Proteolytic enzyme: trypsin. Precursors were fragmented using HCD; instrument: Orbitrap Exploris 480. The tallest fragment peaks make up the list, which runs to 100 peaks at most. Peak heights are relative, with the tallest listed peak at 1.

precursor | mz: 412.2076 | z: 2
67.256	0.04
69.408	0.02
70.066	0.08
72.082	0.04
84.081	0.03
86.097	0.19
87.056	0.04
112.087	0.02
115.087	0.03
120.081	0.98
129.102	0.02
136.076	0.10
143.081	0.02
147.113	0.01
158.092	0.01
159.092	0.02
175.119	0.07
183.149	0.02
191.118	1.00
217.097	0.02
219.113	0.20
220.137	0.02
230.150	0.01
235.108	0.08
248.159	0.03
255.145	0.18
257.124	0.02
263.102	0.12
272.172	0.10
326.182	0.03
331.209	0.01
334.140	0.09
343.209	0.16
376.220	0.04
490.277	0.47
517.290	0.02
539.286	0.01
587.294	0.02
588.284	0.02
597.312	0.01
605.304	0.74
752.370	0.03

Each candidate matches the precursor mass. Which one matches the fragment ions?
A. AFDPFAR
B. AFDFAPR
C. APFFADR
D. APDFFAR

Selected: B, AFDFAPR.

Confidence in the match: 99%
Ion assignments: imm P at 70.066; imm R-NH3 at 112.087; imm F at 120.081; y1-NH3 at 158.092; y1 at 175.119; a2 at 191.118; b2 at 219.113; internal FD-CO at 235.108; y2-NH3 at 255.145; internal FD at 263.102; y2 at 272.172; y3-NH3 at 326.182; b3 at 334.140; y3 at 343.209; y4 at 490.277; y5-H2O at 587.294; y5-NH3 at 588.284; y5 at 605.304; y6 at 752.370